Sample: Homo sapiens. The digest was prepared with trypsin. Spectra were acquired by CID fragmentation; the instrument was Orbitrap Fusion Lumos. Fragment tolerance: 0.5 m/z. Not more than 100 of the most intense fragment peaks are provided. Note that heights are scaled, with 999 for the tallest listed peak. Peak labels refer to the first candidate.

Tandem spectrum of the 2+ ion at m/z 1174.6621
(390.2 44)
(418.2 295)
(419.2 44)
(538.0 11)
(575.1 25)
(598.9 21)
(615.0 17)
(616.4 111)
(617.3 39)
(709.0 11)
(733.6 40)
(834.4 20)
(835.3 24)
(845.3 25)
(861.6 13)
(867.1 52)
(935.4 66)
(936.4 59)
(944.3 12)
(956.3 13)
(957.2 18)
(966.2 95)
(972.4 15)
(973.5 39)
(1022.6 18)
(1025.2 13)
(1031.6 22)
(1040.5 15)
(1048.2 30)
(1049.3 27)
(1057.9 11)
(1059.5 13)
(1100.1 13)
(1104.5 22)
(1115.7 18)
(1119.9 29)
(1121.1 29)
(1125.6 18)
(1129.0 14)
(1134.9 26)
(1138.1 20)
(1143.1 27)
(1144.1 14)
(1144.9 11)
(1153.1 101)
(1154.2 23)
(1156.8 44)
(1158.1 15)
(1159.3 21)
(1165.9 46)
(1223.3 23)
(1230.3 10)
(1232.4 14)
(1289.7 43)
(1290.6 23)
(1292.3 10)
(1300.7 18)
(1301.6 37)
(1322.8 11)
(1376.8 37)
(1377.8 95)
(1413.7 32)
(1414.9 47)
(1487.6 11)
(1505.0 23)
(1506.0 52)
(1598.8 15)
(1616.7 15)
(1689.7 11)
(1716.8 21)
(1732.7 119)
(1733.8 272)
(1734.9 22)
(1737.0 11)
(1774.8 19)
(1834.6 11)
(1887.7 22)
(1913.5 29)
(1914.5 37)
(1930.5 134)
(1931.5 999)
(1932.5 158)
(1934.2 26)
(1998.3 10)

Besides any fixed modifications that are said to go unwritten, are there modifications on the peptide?
Yes, this peptide has a TMTpro tag on the N-terminus.

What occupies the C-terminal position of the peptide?
Residue: arginine (R).

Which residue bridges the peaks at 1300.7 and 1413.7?
Spacing 113.0 -> leucine or isoleucine (L/I), residue mass 113.1.

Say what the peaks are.
733.6 y7; 834.4 y8; 935.4 y9; 1289.7 y13; 1376.8 y14; 1732.7 y17; 867.1 y17++; 966.2 y19++; 418.2 b1; 616.4 b3; 1300.7 b10; 1413.7 b11; 390.2 a1; 419.2 b1 isotope; 617.3 b3 isotope; 1290.6 y13 isotope

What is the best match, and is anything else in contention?
[TMTpro]-LPTPMQSLGAITTGTSTIVR
Match confidence: 99%

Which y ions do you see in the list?
y7, y8, y9, y13, y14, y17 and y19.